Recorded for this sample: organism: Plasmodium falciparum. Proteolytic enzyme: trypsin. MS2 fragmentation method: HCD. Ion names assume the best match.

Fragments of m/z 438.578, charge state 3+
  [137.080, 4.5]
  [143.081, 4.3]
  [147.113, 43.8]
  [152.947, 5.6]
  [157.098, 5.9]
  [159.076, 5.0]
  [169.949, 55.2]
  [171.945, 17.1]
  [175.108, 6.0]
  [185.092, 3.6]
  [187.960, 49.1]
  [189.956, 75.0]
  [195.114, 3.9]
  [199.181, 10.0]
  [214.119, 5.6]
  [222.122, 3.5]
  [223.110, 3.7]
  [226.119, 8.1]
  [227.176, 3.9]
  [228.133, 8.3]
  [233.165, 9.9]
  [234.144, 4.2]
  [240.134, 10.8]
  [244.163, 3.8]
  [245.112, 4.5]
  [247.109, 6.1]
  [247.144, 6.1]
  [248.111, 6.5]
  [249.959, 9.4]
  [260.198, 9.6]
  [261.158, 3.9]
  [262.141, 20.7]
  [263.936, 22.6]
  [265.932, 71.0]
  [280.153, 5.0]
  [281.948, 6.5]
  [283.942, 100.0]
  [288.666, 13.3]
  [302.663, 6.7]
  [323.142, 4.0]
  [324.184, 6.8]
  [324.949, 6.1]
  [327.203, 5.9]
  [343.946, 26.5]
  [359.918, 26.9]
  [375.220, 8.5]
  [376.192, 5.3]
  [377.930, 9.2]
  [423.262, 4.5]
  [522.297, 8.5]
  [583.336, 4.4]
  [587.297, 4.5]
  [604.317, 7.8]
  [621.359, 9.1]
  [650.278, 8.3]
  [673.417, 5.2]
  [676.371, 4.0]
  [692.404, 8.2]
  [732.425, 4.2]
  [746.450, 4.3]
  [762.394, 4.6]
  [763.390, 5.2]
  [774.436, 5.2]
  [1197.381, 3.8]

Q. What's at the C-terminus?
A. Lysine, written K.

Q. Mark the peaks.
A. 147.113 y1+ +K, 262.141 y2+ +D, 375.220 y3+ +I, 522.297 y4+ +F, 621.359 y5+ +V, 692.404 y6+ +A, 245.112 y2-NH3+, 240.134 b2-H2O+, 604.317 b5-H2O+, 302.663 b5-H2O++, 774.436 b7-H2O+

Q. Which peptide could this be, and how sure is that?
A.
* EKLNHAVFIDK (very high)

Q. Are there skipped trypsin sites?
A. The enzyme failed to cut after K2, giving a count of 1.

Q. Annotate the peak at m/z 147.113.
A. What appears at m/z 147.113 is y1+, namely the last residue (K), charge 1+.

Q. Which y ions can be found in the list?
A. y1, y2, y3, y4, y5 and y6.